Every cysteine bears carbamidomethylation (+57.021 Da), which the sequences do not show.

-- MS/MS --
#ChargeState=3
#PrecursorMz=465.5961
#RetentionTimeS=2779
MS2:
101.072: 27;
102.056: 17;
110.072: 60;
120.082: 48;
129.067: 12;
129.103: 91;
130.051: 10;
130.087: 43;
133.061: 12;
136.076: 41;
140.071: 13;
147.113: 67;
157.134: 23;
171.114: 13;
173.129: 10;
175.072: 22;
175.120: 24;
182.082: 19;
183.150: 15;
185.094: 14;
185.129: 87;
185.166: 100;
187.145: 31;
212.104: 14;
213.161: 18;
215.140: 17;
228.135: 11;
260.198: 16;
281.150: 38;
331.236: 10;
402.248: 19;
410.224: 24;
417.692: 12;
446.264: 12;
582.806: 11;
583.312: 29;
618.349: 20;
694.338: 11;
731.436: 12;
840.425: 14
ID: LVQTLEQHDALK
Confidence: 0.99
Modified residues: none
Calculated mass: 1393.7565 Da
Mass error: +7.1 ppm
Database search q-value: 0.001
Precursor neutral mass: 1393.766 Da
Order taken from the database: L1-V2, Q3-L5, E6-H8
Assigned peaks:
m/z 147.11: y1
m/z 260.20: y2
m/z 331.24: y3
m/z 446.26: y4
m/z 840.43: y7
m/z 213.16: b2
m/z 129.10: y1-18
m/z 130.09: y1-17
m/z 582.81: y10-18^2
m/z 185.17: a2
m/z 101.07: imm(Q)
m/z 102.06: imm(E)
m/z 110.07: imm(H)

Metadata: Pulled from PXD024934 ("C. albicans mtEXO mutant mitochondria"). Sample: Candida albicans. Recorded for this sample: material: isolated mitochondria; extract: FASP trypsin digest. Peptides were generated by digestion with trypsin. The spectra come from LTQ Orbitrap Elite, and fragmentation was by HCD.